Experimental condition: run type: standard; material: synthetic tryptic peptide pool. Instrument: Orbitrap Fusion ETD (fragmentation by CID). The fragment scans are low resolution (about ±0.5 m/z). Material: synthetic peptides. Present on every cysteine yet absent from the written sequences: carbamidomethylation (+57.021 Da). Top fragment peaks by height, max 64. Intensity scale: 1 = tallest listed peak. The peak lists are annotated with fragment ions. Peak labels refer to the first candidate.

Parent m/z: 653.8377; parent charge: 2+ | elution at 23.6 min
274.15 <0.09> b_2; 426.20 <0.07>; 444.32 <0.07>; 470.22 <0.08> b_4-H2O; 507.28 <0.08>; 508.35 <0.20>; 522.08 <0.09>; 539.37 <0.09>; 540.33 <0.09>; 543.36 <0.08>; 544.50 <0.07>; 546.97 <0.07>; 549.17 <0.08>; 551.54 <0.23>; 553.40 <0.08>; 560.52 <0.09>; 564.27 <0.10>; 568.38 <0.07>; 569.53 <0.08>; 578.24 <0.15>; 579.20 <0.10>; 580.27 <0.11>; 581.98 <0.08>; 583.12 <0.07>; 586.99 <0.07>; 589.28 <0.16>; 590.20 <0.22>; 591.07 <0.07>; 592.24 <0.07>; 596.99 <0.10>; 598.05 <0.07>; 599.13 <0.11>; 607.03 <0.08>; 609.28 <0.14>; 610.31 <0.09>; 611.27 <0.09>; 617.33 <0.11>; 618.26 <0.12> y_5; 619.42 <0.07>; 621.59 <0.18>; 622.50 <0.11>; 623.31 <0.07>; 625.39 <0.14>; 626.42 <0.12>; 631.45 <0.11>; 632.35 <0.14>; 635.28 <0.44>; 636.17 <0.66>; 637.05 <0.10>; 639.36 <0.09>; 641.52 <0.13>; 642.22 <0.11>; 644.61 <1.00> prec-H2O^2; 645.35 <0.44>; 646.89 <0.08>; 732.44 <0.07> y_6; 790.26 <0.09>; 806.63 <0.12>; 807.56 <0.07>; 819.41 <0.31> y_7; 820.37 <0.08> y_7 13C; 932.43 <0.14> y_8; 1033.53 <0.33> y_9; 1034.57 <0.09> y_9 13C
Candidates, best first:
* LCTISNQETIK (confidence 0.99)
Mods: only the fixed ones
Error: +0.8 ppm
Matched intensity: 25%
Bond coverage: 5 of 10
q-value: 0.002
Residues the ladder does not order: L1-C2, Q7-K11